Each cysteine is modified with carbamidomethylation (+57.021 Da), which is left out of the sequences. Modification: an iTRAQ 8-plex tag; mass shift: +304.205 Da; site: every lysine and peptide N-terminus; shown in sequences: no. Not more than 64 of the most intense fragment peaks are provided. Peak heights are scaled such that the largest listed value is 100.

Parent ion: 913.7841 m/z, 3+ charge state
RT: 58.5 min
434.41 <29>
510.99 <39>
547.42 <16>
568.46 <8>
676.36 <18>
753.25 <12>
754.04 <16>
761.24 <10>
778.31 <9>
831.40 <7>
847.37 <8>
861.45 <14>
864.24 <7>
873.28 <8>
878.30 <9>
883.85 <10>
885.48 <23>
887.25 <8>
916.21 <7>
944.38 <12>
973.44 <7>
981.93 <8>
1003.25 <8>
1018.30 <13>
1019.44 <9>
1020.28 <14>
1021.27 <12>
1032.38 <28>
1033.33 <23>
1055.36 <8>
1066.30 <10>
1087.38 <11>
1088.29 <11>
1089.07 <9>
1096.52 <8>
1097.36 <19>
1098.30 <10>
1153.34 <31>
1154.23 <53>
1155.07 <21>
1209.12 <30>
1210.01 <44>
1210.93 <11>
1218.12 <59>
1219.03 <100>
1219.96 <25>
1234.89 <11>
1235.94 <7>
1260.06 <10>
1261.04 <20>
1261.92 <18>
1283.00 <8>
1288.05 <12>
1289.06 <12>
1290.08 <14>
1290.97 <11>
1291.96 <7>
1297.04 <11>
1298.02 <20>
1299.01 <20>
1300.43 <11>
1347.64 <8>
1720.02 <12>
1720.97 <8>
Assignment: ELETQISELQEDLESERACR (99%)
Share of listed intensity explained: 26%
Bond coverage: 10 of 19
Precursor neutral mass: 2738.330 Da
Stretches of unproven order: T4-I6, S7-E8, Q10-E11, L13-E14, S15-C19
Fragment assignments:
434.41 <29> <b(1)>
510.99 <39> <y(8)²⁺>
547.42 <16> <b(2)>
568.46 <8> <y(9)²⁺>
676.36 <18> <b(3)>
753.25 <12> <y(12)²⁺>
754.04 <16> <?>
761.24 <10> <y(6)-NH3>
778.31 <9> <y(6)>
831.40 <7> <?>
847.37 <8> <?>
861.45 <14> <y(14)²⁺>
864.24 <7> <?>
873.28 <8> <?>
878.30 <9> <?>
883.85 <10> <?>
885.48 <23> <?>
887.25 <8> <?>
916.21 <7> <?>
944.38 <12> <?>
973.44 <7> <?>
981.93 <8> <?>
1003.25 <8> <?>
1018.30 <13> <?>
1019.44 <9> <?>
1020.28 <14> <y(8)>
1021.27 <12> <?>
1032.38 <28> <y(17)²⁺>
1033.33 <23> <?>
1055.36 <8> <?>
1066.30 <10> <?>
1087.38 <11> <?>
1088.29 <11> <?>
1089.07 <9> <?>
1096.52 <8> <?>
1097.36 <19> <y(18)²⁺>
1098.30 <10> <?>
1153.34 <31> <y(19)²⁺>
1154.23 <53> <?>
1155.07 <21> <?>
1209.12 <30> <?>
1210.01 <44> <?>
1210.93 <11> <?>
1218.12 <59> <?>
1219.03 <100> <?>
1219.96 <25> <?>
1234.89 <11> <?>
1235.94 <7> <?>
1260.06 <10> <?>
1261.04 <20> <?>
1261.92 <18> <?>
1283.00 <8> <b(19)²⁺>
1288.05 <12> <?>
1289.06 <12> <?>
1290.08 <14> <?>
1290.97 <11> <?>
1291.96 <7> <?>
1297.04 <11> <?>
1298.02 <20> <?>
1299.01 <20> <?>
1300.43 <11> <?>
1347.64 <8> <b(9)>
1720.02 <12> <b(12)>
1720.97 <8> <b(12) isotope>

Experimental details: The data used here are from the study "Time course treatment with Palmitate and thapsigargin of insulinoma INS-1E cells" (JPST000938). Biological source: Rattus rattus. Conditions of this sample: material: INS-1E insulinoma cells; strain: INS-1E. Proteolysis: trypsin. The measurements used LTQ Orbitrap Velos as the mass spectrometer and CID for fragmentation. Low-resolution MS/MS; allow 0.5 m/z on fragment masses.